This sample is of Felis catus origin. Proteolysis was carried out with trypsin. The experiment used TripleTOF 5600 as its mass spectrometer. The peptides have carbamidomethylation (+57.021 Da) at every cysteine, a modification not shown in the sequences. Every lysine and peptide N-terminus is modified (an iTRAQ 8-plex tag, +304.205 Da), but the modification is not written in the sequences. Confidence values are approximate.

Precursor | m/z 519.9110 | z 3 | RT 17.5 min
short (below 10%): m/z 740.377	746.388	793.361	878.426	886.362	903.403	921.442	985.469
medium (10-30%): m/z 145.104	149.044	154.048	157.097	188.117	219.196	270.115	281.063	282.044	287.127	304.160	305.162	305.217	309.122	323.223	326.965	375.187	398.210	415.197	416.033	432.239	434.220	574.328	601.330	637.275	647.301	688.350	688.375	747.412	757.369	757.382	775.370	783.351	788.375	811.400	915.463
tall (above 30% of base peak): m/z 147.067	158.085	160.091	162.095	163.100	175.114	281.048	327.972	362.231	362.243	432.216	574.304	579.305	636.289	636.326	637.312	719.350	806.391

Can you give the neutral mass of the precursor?
Neutral mass: 1556.711 Da; formula: (m/z − 1.00728) × 3.

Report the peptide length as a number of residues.
Peptide length = 12 residues.

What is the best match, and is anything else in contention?
- GPDNSM[Oxidation]GFGAER 99%

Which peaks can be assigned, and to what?
175.114 y1 | 304.160 y2 | 362.231 b1 | 415.197 y4-NH3 | 432.216 y4 | 574.304 b3 | 688.350 b4 | 757.382 b5-H2O | 775.370 b5 | 783.351 y7

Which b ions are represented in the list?
b1, b3, b4 and b5.

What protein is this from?
Cold shock domain containing E1 (CSDE1, A0ABI7YGP8), residues 793 to 804.